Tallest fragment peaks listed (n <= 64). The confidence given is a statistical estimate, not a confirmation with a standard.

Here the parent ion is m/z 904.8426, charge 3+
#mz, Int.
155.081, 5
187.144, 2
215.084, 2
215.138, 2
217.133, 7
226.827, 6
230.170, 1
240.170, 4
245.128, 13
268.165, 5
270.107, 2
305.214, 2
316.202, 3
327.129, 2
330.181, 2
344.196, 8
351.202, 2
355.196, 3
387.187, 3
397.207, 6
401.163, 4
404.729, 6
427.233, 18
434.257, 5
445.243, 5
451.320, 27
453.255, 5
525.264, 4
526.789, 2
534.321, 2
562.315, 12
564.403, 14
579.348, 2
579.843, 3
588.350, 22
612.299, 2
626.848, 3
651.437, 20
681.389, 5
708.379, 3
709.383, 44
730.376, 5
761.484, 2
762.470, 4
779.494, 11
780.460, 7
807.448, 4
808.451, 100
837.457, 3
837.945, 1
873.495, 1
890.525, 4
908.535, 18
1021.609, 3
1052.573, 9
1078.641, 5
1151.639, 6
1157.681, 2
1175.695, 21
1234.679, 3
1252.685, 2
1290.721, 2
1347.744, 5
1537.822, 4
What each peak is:
b5: 808.451
b4: 709.383
y1: 451.320
y8++: 588.350
y8: 1175.695
y3: 651.437
y5: 908.535
y2: 564.403
internal PF: 245.128
b3: 562.315
y4: 779.494
b7: 1052.573
internal FVP: 344.196
a5: 780.460
internal PF-CO: 217.133
internal PGIE: 397.207
b8: 1151.639
y10: 1347.744
internal PFVT: 445.243
internal PG: 155.081
b1: 434.257
a4: 681.389
y7: 1078.641
internal PGI: 268.165
y4-NH3: 762.470
b12: 1537.822
y5-H2O: 890.525
internal PGIEQ: 525.264
b9-H2O: 1234.679
internal TLGD: 387.187
y8-NH3++: 579.843
internal GDP: 270.107
b9: 1252.685
internal TL-CO: 187.144
y8-H2O++: 579.348
internal TL: 215.138
y4-H2O: 761.484
tag ion: 305.214
a3: 534.321
internal GDPG: 327.129
internal PGIEQS: 612.299
y9: 1290.721
y8-H2O: 1157.681
Candidate peptides:
* (tmtpro)-EGAFVPFVTLGDPGIEQSLK(tmtpro), probability 0.99
Modifications: a TMTpro tag on the N-terminus and a TMTpro tag on K20
Molecular formula: C113[13C]14H200N24[15N]4O36
Calculated monoisotopic mass: 2711.5031 Da
Precursor error: +1.1 ppm
Intensity explained: 85%
Bond coverage: 16 of 19
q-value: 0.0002
Precursor neutral mass: 2711.506 Da
Order not shown by the fragments: G2-A3, P6-F7, G14-I15

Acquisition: Proteins were subjected to digestion with trypsin. Measured on Orbitrap Fusion Lumos.